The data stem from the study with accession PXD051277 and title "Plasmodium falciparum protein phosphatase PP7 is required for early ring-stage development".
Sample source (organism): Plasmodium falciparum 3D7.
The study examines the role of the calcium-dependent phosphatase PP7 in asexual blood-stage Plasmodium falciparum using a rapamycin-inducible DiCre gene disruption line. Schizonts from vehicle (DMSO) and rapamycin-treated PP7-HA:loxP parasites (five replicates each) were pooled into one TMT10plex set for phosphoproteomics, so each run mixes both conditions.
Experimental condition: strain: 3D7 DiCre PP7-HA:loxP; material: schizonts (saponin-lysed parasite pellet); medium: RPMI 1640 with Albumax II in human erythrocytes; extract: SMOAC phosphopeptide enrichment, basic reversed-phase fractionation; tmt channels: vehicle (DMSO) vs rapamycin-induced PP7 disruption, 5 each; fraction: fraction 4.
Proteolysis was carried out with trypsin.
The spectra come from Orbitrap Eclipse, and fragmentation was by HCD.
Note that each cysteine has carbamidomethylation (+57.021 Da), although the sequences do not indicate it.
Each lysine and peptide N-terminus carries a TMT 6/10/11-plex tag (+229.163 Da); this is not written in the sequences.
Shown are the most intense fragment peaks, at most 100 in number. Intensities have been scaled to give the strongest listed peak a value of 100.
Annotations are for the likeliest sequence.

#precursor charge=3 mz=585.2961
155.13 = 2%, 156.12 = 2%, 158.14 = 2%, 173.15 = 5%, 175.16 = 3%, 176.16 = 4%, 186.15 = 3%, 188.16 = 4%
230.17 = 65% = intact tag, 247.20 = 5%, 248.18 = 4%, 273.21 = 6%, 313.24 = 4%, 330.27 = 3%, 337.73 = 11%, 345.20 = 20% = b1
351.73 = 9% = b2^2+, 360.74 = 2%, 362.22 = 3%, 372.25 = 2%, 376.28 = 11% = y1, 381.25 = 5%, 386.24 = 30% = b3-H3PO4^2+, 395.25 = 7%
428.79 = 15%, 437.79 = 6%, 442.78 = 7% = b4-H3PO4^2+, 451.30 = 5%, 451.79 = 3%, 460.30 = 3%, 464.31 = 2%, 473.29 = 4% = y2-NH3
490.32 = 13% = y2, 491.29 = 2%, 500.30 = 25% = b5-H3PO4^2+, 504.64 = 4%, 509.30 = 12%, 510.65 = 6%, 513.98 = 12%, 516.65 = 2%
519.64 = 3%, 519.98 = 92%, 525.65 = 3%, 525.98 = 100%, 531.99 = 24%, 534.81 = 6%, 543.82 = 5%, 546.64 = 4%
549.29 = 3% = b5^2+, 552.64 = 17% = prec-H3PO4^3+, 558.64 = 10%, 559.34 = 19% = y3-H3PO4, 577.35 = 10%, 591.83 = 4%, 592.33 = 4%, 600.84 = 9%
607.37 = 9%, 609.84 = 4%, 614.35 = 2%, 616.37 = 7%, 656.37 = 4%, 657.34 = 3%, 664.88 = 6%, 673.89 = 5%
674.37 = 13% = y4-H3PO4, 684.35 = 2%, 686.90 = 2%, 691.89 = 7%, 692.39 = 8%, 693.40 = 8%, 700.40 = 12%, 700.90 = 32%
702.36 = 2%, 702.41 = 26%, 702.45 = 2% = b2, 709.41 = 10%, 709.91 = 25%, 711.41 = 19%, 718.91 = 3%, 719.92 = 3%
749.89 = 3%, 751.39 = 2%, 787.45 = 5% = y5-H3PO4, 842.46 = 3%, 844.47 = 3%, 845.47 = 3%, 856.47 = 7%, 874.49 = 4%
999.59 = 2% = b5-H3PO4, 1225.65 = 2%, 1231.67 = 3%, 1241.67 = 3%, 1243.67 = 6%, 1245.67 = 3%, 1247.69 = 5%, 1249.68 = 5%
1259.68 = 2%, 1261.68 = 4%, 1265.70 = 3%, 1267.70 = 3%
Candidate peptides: {"DKS(ph)IDS(ph)NK": "very strong, 99%"}
PTMs: phosphorylation on S3 and phosphorylation on S6
Calculated mass: 1752.8669 Da
Intensity explained: 27%
Cleavages seen: 5 of 7
Protein match: Novel putative transporter 1, putative (PF3D7_0104800, Q8I291)
Organism: Plasmodium falciparum
Precursor neutral mass: 1752.866 Da